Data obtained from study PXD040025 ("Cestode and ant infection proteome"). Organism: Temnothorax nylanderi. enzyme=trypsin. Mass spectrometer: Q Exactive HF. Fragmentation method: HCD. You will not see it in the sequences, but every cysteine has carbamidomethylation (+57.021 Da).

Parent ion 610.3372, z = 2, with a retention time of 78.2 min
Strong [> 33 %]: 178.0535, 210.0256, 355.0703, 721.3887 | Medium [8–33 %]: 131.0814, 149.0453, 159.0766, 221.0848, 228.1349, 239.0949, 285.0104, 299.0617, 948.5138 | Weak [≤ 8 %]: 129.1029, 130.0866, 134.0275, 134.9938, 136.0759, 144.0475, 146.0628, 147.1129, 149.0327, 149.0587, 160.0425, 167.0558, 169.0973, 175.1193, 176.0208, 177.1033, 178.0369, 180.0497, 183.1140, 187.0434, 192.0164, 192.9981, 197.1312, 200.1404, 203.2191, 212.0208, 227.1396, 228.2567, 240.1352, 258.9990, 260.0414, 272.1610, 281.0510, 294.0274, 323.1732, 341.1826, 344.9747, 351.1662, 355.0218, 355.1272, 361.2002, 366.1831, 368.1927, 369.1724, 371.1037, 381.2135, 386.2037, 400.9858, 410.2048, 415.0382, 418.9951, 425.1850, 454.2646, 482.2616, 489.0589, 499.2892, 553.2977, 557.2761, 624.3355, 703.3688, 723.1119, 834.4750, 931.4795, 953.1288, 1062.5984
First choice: SALNLPAATSFK
Confidence in the match: 0.99
Formula: C55H90N14O17 | Monoisotopic mass: 1218.6608 Da | Intensity explained: 24% | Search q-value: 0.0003
Peak labels: y1 = 147.1129, y3 = 381.2135, y4 = 482.2616, y5 = 553.2977, y6 = 624.3355, y7 = 721.3887, y7^2 = 361.2002, y8 = 834.4750, y9 = 948.5138, b2 = 159.0766, b3 = 272.1610, b4 = 386.2037, b5 = 499.2892, y1-H2O = 129.1029, y1-NH3 = 130.0866, b4-H2O = 368.1927, a2 = 131.0814, int. PAA = 240.1352, int. PAAT = 341.1826